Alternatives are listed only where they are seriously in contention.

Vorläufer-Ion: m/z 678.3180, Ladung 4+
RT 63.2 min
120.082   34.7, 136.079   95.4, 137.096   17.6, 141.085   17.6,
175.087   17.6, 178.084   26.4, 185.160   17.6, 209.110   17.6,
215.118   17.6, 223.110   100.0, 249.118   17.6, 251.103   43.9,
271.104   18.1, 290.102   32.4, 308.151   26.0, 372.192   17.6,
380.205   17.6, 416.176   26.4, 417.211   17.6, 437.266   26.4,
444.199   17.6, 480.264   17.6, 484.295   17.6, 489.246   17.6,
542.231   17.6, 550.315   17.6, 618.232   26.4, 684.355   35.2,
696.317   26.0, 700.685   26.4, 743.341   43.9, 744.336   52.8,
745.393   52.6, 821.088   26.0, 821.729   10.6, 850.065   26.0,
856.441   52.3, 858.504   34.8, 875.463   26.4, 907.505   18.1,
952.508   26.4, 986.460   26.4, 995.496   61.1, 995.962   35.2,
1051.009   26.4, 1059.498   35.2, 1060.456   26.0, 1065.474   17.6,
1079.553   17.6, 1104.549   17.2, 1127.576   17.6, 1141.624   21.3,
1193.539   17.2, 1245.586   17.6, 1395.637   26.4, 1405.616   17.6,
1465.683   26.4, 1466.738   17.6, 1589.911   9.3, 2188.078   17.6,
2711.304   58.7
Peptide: YSGGSAAQSSVLHAFDEFLGIEHC(+57.02)K, probable
Modified residues: carbamidomethylation on C24
Chemical formula: C119H176N32O39S
Calculated mass: 2709.2493 Da
Precursor mass error: -2.4 ppm
Matched intensity: 23%
Residues the ladder does not order: Y1-S2, G3-A6, A7-H13, A14-F18, G20-E22, H23-K25
Fragment ions:
a2: 223.110
y7: 856.441
b2: 251.103
y6: 743.341
imm F: 120.082
y8-NH3: 986.460
y12: 1465.683
y3: 444.199
b13: 1245.586
y19: 2188.078
b23-H2O 2+: 1193.539

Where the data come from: Cleaved with trypsin.